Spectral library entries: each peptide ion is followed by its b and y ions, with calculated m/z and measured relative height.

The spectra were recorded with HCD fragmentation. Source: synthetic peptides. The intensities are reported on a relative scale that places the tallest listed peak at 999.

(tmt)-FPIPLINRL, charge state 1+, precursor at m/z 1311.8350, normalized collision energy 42
```
m/z: 288.203 Int.: 40 (y2)
m/z: 377.239 Int.: 999 (b1)
m/z: 402.246 Int.: 50 (y3)
m/z: 474.291 Int.: 450 (b2)
m/z: 515.330 Int.: 20 (y4)
m/z: 587.375 Int.: 400 (b3)
m/z: 725.467 Int.: 70 (y6)
m/z: 797.512 Int.: 70 (b5)
m/z: 935.604 Int.: 30 (y8)
m/z: 1024.639 Int.: 20 (b7)
```

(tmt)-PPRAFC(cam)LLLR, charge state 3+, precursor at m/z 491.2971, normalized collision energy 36
```
m/z: 175.119 Int.: 999 (y1)
m/z: 288.203 Int.: 140 (y2)
m/z: 290.692 Int.: 230 (b3^2)
m/z: 326.211 Int.: 30 (b4^2)
m/z: 327.223 Int.: 90 (b1)
m/z: 337.705 Int.: 30 (y5^2)
m/z: 399.745 Int.: 60 (b5^2)
m/z: 401.287 Int.: 220 (y3)
m/z: 411.239 Int.: 30 (y6^2)
m/z: 479.760 Int.: 440 (b6^2)
m/z: 514.371 Int.: 340 (y4)
m/z: 524.808 Int.: 30 (y8^2)
m/z: 536.302 Int.: 659 (b7^2)
m/z: 573.334 Int.: 170 (y9^2)
m/z: 592.844 Int.: 759 (b8^2)
m/z: 649.386 Int.: 500 (b9^2)
m/z: 674.402 Int.: 509 (y5)
m/z: 821.470 Int.: 230 (y6)
m/z: 892.507 Int.: 250 (y7)
m/z: 958.513 Int.: 30 (b6)
m/z: 1071.597 Int.: 90 (b7)
m/z: 1145.661 Int.: 10 (y9)
m/z: 1184.681 Int.: 70 (b8)
```

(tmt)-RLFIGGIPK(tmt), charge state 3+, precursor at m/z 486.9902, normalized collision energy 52
```
m/z: 193.639 Int.: 440 (b1^2)
m/z: 237.168 Int.: 80 (y2^2)
m/z: 250.181 Int.: 80 (b2^2)
m/z: 323.716 Int.: 110 (b3^2)
m/z: 376.276 Int.: 999 (y1)
m/z: 380.258 Int.: 30 (b4^2)
m/z: 386.271 Int.: 330 (b1)
m/z: 408.768 Int.: 90 (b5^2)
m/z: 437.279 Int.: 50 (b6^2)
m/z: 473.328 Int.: 779 (y2)
m/z: 499.355 Int.: 70 (b2)
m/z: 646.424 Int.: 110 (b3)
m/z: 700.456 Int.: 20 (y5)
m/z: 759.508 Int.: 20 (b4)
m/z: 816.529 Int.: 80 (b5)
m/z: 873.551 Int.: 100 (b6)
```

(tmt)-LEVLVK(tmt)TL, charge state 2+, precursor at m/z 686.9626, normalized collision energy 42
```
m/z: 343.254 Int.: 480 (b1)
m/z: 472.297 Int.: 999 (b2)
m/z: 570.891 Int.: 190 (b6^2)
m/z: 571.365 Int.: 779 (b3)
m/z: 590.407 Int.: 420 (y3)
m/z: 621.415 Int.: 70 (b7^2)
m/z: 684.449 Int.: 789 (b4)
m/z: 689.476 Int.: 280 (y4)
m/z: 783.518 Int.: 350 (b5)
m/z: 802.560 Int.: 190 (y5)
m/z: 901.628 Int.: 120 (y6)
m/z: 1030.671 Int.: 110 (y7)
```

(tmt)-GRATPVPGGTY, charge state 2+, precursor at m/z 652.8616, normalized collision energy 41
```
m/z: 182.081 Int.: 802 (y1)
m/z: 283.129 Int.: 377 (y2)
m/z: 287.192 Int.: 98 (b1)
m/z: 340.150 Int.: 65 (y3)
m/z: 356.719 Int.: 279 (b5^2)
m/z: 397.172 Int.: 33 (y4)
m/z: 406.253 Int.: 622 (b6^2)
m/z: 443.293 Int.: 328 (b2)
m/z: 454.779 Int.: 229 (b7^2)
m/z: 483.290 Int.: 426 (b8^2)
m/z: 494.225 Int.: 999 (y5)
m/z: 511.801 Int.: 377 (b9^2)
m/z: 514.330 Int.: 98 (b3)
m/z: 562.325 Int.: 98 (b10^2)
m/z: 593.293 Int.: 33 (y6)
m/z: 615.378 Int.: 229 (b4)
m/z: 690.346 Int.: 16 (y7)
m/z: 712.430 Int.: 360 (b5)
m/z: 811.499 Int.: 639 (b6)
m/z: 908.552 Int.: 33 (b7)
m/z: 965.573 Int.: 115 (b8)
m/z: 1022.594 Int.: 131 (b9)
```

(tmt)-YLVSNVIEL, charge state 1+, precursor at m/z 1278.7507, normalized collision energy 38
```
m/z: 393.234 Int.: 999 (b1)
m/z: 506.318 Int.: 919 (b2)
m/z: 605.386 Int.: 450 (b3)
m/z: 692.418 Int.: 310 (b4)
m/z: 806.461 Int.: 470 (b5)
m/z: 905.529 Int.: 140 (b6)
m/z: 1018.613 Int.: 30 (b7)
m/z: 1147.656 Int.: 10 (b8)
```

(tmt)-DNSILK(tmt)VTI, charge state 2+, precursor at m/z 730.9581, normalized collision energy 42
```
m/z: 132.102 Int.: 30 (y1)
m/z: 233.150 Int.: 90 (y2)
m/z: 345.197 Int.: 669 (b1)
m/z: 345.242 Int.: 60 (y4^2)
m/z: 459.240 Int.: 300 (b2)
m/z: 546.272 Int.: 979 (b3)
m/z: 565.353 Int.: 999 (b6^2)
m/z: 614.887 Int.: 320 (b7^2)
m/z: 659.356 Int.: 949 (b4)
m/z: 665.411 Int.: 160 (b8^2)
m/z: 689.476 Int.: 380 (y4)
m/z: 772.440 Int.: 699 (b5)
m/z: 802.560 Int.: 310 (y5)
m/z: 1002.676 Int.: 70 (y7)
m/z: 1116.719 Int.: 70 (y8)
```

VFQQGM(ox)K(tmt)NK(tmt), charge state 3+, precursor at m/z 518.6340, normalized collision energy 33
```
m/z: 247.144 Int.: 230 (b2)
m/z: 375.203 Int.: 70 (b3)
m/z: 376.276 Int.: 260 (y1)
m/z: 424.292 Int.: 260 (y3^2)
m/z: 490.319 Int.: 220 (y2)
m/z: 497.810 Int.: 180 (y4^2)
m/z: 526.320 Int.: 819 (y5^2)
m/z: 590.350 Int.: 999 (y6^2)
m/z: 654.379 Int.: 679 (y7^2)
m/z: 727.913 Int.: 130 (y8^2)
```

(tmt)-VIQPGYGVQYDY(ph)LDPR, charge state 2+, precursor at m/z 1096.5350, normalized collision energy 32
```
m/z: 175.119 Int.: 60 (y1)
m/z: 272.172 Int.: 999 (y2)
m/z: 329.239 Int.: 90 (b1)
m/z: 442.323 Int.: 80 (b2)
m/z: 570.381 Int.: 170 (b3)
m/z: 724.456 Int.: 10 (b5)
m/z: 743.312 Int.: 20 (y5)
m/z: 887.519 Int.: 20 (b6)
m/z: 944.540 Int.: 10 (b7)
m/z: 1043.609 Int.: 20 (b8)
m/z: 1171.667 Int.: 10 (b9)
m/z: 1449.758 Int.: 20 (b11)
m/z: 1622.689 Int.: 20 (y13)
m/z: 1920.898 Int.: 40 (b14)
```

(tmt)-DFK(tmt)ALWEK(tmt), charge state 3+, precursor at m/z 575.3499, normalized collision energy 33
```
m/z: 345.197 Int.: 430 (b1)
m/z: 346.202 Int.: 60 (y3^2)
m/z: 376.276 Int.: 380 (y1)
m/z: 425.265 Int.: 230 (b3^2)
m/z: 460.784 Int.: 569 (b4^2)
m/z: 492.266 Int.: 60 (b2)
m/z: 505.318 Int.: 330 (y2)
m/z: 517.326 Int.: 999 (b5^2)
m/z: 610.366 Int.: 240 (b6^2)
m/z: 616.892 Int.: 90 (y6^2)
m/z: 674.887 Int.: 220 (b7^2)
m/z: 690.426 Int.: 400 (y7^2)
m/z: 691.398 Int.: 380 (y3)
m/z: 804.482 Int.: 100 (y4)
m/z: 875.519 Int.: 70 (y5)
m/z: 920.561 Int.: 20 (b4)
m/z: 1033.645 Int.: 30 (b5)
```

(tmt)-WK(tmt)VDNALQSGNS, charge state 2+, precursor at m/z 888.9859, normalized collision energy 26
```
m/z: 277.114 Int.: 10 (y3)
m/z: 364.146 Int.: 50 (y4)
m/z: 416.250 Int.: 40 (b1)
m/z: 492.205 Int.: 110 (y5)
m/z: 586.845 Int.: 170 (b6^2)
m/z: 605.289 Int.: 50 (y6)
m/z: 643.387 Int.: 360 (b7^2)
m/z: 676.326 Int.: 20 (y7)
m/z: 707.416 Int.: 999 (b8^2)
m/z: 750.932 Int.: 519 (b9^2)
m/z: 773.507 Int.: 50 (b2)
m/z: 779.443 Int.: 310 (b10^2)
m/z: 790.369 Int.: 100 (y8)
m/z: 836.465 Int.: 889 (b11^2)
m/z: 905.396 Int.: 10 (y9)
m/z: 987.603 Int.: 310 (b4)
m/z: 1004.464 Int.: 10 (y10)
m/z: 1101.646 Int.: 70 (b5)
m/z: 1172.683 Int.: 130 (b6)
m/z: 1285.767 Int.: 290 (b7)
m/z: 1361.722 Int.: 50 (y11)
m/z: 1413.825 Int.: 140 (b8)
m/z: 1500.858 Int.: 10 (b9)
m/z: 1557.879 Int.: 20 (b10)
```